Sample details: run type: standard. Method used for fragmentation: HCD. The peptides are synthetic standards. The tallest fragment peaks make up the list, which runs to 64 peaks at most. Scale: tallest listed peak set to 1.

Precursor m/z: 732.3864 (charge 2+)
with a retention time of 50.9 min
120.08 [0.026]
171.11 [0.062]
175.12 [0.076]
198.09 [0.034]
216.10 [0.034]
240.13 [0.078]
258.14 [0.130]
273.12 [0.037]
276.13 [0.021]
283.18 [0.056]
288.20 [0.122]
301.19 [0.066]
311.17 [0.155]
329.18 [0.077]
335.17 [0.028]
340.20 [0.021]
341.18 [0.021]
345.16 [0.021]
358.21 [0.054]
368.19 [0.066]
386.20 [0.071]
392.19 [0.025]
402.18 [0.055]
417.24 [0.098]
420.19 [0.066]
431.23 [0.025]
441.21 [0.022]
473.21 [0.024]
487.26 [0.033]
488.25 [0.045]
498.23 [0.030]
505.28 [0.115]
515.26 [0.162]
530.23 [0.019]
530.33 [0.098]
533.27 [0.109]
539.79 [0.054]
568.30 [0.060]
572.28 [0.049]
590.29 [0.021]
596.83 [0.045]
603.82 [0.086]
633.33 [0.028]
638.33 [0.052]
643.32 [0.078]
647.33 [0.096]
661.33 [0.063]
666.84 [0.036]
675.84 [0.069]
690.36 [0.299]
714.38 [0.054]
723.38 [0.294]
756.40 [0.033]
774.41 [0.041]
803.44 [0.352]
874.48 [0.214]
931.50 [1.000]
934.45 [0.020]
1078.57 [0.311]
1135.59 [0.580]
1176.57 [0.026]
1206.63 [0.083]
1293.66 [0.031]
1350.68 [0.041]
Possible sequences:
1. LGSAGFGALC(cam)LELR - 99%
Modified residues: carbamidomethylation on C10 | Intensity explained: 91% | Bond coverage: 13 of 13
Peak identities:
120.08 → imm(F)
171.11 → b2
175.12 → y1
198.09 → internal GSA-H2O
216.10 → internal GSA
240.13 → b3-H2O
258.14 → b3
273.12 → internal GSAG
276.13 → internal AGF
288.20 → y2
301.19 → a4
311.17 → b4-H2O
329.18 → b4
358.21 → a5
368.19 → b5-H2O
386.20 → b5
402.18 → internal GALC(cam)
417.24 → y3
505.28 → a6
515.26 → b6-H2O
530.33 → y4
533.27 → b6
539.79 → y9++
568.30 → y10++
572.28 → b7-H2O
590.29 → b7
603.82 → y11++
633.33 → a8
638.33 → y12-H2O++
643.32 → b8-H2O
647.33 → y12++
661.33 → b8
666.84 → y13-H2O++
675.84 → y13++
690.36 → y5
723.38 → precursor-H2O++
756.40 → b9-H2O
774.41 → b9
803.44 → y6
874.48 → y7
931.50 → y8
934.45 → b10
1078.57 → y9
1135.59 → y10
1176.57 → b12
1206.63 → y11
1293.66 → y12
1350.68 → y13